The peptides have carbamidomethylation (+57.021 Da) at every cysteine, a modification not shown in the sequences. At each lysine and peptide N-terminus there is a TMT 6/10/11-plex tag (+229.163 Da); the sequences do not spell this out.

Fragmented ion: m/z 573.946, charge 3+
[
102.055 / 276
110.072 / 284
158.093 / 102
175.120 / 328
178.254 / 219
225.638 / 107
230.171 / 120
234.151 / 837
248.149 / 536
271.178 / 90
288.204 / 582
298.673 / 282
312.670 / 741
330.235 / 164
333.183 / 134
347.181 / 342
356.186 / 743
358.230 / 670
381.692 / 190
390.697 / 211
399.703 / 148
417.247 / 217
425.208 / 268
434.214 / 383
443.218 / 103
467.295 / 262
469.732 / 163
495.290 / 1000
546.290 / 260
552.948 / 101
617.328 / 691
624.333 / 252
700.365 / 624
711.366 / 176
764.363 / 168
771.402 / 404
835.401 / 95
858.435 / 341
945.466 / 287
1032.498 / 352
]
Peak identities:
Imm-E	102.055
Imm-H	110.072
y1-NH3	158.093
y1	175.120
tag ion	230.171
b2(2+)	248.149
y2-NH3	271.178
y2	288.204
b3(2+)	312.670
a1	330.235
b4-H2O(2+)	347.181
b4(2+)	356.186
b1	358.230
b5-H2O(2+)	390.697
b5(2+)	399.703
y3	417.247
b6-H2O(2+)	434.214
b6(2+)	443.218
a2	467.295
b7-H2O(2+)	469.732
b2	495.290
y4	546.290
y5	617.328
b3	624.333
y6-CH4SO	700.365
b4	711.366
y6	764.363
y7-CH4SO	771.402
y7	835.401
y8-CH4SO	858.435
y9-CH4SO	945.466
y10-CH4SO	1032.498
Call: QHESSSAM[+15.9949]AEQ[+0.9840]LR (99%)
Theoretical neutral mass: 1718.8097 Da; Matched intensity: 84%; Bonds covered: 12 of 12; Source protein: Phage shock protein A, PspA (Dhaf_3317, B8G2I5); Location: 107-119; Species: Desulfitobacterium hafniense; Precursor neutral mass: 1718.816 Da; Residues whose order the peaks leave open: none

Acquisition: This sample is of Desulfitobacterium hafniense DCB-2 origin. Experimental condition: strain: DCB-2; material: cells; extract: OFF-Gel peptide fraction; fraction: 03. The protease used was trypsin. Which instrument and fragmentation? Orbitrap Fusion Lumos and HCD.